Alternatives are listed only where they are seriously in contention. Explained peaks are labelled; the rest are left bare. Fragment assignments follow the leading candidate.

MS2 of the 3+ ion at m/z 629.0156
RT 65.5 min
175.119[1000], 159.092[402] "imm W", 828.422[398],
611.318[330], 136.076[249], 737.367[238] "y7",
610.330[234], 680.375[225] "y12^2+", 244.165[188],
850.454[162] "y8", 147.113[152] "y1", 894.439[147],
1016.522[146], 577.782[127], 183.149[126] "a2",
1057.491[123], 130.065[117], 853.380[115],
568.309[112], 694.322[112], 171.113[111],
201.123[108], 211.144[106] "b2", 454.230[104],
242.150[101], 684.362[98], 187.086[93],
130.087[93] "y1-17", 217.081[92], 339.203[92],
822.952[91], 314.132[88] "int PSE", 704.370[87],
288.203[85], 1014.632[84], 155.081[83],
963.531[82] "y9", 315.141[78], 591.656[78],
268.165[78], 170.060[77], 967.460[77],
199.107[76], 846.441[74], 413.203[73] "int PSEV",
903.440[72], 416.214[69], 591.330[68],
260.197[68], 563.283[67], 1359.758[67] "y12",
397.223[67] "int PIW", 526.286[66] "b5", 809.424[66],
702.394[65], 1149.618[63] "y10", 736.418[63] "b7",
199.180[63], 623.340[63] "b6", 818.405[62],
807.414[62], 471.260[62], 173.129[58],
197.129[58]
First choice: LPSEVPIWIIGHTGHTK [confident, 99%]
PTMs: none
Formula: C88H137N23O23
Monoisotopic mass: 1884.0258 Da
Error: -0.4 ppm
Matched intensity: 26%
Backbone bonds with an ion: 8 of 16
Taxon: Nasonia vitripennis
Observed mass: 1884.025 Da
Stretches of unproven order: L1-P2, S3-V5, G11-T16
Apparently also in the isolation window: TPYSIMFGPDK [z=2] - 199.11 b2 | 416.21 y4 | 563.28 y5 | 694.32 y6 | 894.44 y8

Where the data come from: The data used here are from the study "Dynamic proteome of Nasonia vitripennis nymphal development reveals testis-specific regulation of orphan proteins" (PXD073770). Sample from Nasonia vitripennis. Protease used: trypsin. Instrument used: Q Exactive HF.